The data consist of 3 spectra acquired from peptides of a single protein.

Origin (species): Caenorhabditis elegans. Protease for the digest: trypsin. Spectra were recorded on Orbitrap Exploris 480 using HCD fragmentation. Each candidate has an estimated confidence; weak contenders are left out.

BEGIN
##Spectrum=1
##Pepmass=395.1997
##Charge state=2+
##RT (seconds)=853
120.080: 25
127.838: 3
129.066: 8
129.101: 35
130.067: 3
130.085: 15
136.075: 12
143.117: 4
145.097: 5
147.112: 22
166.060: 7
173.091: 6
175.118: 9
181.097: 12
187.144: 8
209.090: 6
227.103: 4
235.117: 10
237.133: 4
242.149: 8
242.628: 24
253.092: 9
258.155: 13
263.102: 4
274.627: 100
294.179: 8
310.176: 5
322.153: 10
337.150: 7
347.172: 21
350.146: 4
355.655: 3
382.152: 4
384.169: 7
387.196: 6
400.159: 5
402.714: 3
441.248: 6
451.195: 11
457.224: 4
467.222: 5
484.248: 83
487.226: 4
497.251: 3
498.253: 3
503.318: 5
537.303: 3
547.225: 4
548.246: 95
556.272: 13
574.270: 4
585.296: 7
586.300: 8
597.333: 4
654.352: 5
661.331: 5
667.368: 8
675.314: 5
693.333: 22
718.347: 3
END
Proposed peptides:
#1 AGLPEM(ox)R 99%
Assigned peaks: 175.118 -> y1 | 322.153 -> y2 | 451.195 -> y3 | 548.246 -> y4 | 274.627 -> y4^2 | 661.331 -> y5 | 718.347 -> y6 | 129.066 -> b2 | 242.149 -> b3 | 258.155 -> y2-CH4SO | 387.196 -> y3-CH4SO | 484.248 -> y4-CH4SO | 242.628 -> y4-CH4SO^2 | 597.333 -> y5-CH4SO | 654.352 -> y6-CH4SO

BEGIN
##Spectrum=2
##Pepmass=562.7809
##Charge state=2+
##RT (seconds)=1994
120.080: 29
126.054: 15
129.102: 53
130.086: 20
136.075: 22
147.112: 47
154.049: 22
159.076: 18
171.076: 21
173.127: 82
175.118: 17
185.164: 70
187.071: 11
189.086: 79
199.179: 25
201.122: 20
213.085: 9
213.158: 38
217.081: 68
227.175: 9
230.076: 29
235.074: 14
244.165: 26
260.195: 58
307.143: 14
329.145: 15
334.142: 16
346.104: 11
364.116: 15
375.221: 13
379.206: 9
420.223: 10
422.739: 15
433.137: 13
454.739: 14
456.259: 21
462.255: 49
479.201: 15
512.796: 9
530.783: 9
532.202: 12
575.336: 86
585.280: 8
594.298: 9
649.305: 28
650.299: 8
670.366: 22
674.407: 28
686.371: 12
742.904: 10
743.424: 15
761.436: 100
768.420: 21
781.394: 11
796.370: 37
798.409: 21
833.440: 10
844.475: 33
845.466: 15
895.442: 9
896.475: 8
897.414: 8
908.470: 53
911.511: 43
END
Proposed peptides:
#1 SEM(ox)SVLSDLK 99%
Assigned peaks: 147.112 -> y1 | 260.195 -> y2 | 375.221 -> y3 | 462.255 -> y4 | 575.336 -> y5 | 674.407 -> y6 | 761.436 -> y7 | 908.470 -> y8 | 454.739 -> y8^2 | 217.081 -> b2 | 364.116 -> b3 | 129.102 -> y1-H2O | 130.086 -> y1-NH3 | 743.424 -> y7-H2O | 844.475 -> y8-CH4SO | 422.739 -> y8-CH4SO^2 | 346.104 -> b3-H2O | 433.137 -> b4-H2O | 532.202 -> b5-H2O | 189.086 -> a2 | 173.127 -> int. LS-CO | 185.164 -> int. VL-CO | 201.122 -> int. LS | 213.158 -> int. VL | 235.074 -> int. M(ox)S | 334.142 -> int. M(ox)SV

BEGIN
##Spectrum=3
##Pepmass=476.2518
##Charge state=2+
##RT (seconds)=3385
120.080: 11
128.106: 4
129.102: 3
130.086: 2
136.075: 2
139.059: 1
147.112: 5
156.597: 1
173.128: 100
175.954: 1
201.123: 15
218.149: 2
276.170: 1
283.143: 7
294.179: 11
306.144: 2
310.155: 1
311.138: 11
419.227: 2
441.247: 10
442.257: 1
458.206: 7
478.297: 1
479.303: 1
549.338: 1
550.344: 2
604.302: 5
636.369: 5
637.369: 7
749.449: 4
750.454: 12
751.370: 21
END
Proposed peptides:
#1 SIFYFFK 99%
Assigned peaks: 147.112 -> y1 | 294.179 -> y2 | 441.247 -> y3 | 604.302 -> y4 | 751.370 -> y5 | 201.123 -> b2 | 129.102 -> y1-H2O | 130.086 -> y1-NH3 | 276.170 -> y2-H2O | 173.128 -> a2 | 283.143 -> int. FY-CO | 311.138 -> int. FY | 458.206 -> int. FYF | 120.080 -> imm. F | 136.075 -> imm. Y

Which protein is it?
RNA helicase (sacy-1, Q9N5K1).

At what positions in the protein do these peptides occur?
AGLPEMR (296-302), SIFYFFK (369-375), SEMSVLSDLK (549-558).

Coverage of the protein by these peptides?
They account for 24 of the protein's 630 residues (4%).